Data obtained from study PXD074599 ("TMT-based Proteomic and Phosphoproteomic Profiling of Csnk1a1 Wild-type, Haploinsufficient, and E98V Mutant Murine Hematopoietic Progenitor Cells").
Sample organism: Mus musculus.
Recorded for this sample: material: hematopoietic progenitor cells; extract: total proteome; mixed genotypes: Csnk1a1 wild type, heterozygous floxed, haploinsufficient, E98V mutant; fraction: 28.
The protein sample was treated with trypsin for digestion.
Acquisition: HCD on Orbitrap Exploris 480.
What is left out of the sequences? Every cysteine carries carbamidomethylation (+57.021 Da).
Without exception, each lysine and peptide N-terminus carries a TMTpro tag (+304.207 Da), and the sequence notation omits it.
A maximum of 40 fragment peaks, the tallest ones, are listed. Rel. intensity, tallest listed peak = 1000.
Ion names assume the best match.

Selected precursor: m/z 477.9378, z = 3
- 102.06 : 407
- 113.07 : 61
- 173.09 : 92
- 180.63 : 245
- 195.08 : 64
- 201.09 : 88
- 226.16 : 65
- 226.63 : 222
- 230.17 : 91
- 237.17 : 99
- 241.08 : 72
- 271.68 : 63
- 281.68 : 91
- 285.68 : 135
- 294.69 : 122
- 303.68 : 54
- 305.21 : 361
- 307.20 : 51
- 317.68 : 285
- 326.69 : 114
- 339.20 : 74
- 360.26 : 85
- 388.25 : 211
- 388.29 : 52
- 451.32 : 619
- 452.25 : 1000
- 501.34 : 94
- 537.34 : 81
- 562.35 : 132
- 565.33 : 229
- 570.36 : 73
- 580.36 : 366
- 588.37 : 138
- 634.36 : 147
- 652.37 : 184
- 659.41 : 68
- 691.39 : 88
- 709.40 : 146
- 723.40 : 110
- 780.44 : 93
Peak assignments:
452.25: b1
451.32: y1
102.06: immonium E
580.36: y2
305.21: tag ion
565.33: b2
652.37: b3
634.36: b3-H2O
709.40: y3
588.37: b3-CH4SO
562.35: y2-H2O
723.40: b4
501.34: b2-CH4SO
780.44: y4
173.09: int. AE-CO
281.68: y2-H2O^2+
201.09: int. AE
691.39: y3-H2O
537.34: a2
659.41: b4-CH4SO
226.16: y1^2+
Assignment: M[Oxidation]LSAEEK
Probability: 99%
Mods: oxidation on M1
Chemical formula: C49[13C]14H108N10[15N]4O20S
Calculated mass: 1430.7936 Da
Error: -1.4 ppm
Matched intensity: 68%
Backbone bonds with an ion: 6 of 6
Protein's organism: Bos taurus
Neutral mass: 1430.792 Da